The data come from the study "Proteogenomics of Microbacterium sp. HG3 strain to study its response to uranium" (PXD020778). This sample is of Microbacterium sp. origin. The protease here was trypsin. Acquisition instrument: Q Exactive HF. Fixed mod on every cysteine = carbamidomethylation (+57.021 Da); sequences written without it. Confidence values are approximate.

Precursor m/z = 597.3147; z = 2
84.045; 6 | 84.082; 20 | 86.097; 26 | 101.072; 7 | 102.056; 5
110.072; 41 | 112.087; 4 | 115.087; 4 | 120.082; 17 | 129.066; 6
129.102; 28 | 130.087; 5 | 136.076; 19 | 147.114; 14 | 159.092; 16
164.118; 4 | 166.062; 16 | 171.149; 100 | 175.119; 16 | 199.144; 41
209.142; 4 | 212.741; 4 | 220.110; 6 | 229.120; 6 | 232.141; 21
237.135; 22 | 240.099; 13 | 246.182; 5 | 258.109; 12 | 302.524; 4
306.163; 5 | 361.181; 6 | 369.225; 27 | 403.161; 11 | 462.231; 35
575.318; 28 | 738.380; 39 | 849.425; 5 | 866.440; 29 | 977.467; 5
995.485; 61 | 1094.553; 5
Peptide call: VVEQYITEGR (99%)
Calculated mass: 1192.6088 Da | Error: +5.1 ppm | Intensity explained: 65% | Bonds covered: 9 of 9 | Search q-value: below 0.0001 | Observed mass: 1192.615 Da | Order taken from the database: none
Peaks accounted for: 171.15: a2+, 995.49: y8+, 199.14: b2+, 738.38: y6+, 462.23: y4+, 866.44: y7+, 575.32: y5+, 86.10: L/I immonium, 232.14: y2+, 136.08: Y immonium, 175.12: y1+, 240.10: int. EQ-H2O, 258.11: int. EQ, 101.07: Q immonium, 361.18: y3+, 229.12: int. VE, 84.05: E-H2O immonium, 102.06: E immonium, 977.47: y8-H2O+, 1094.55: y9+, 112.09: R-NH3 immonium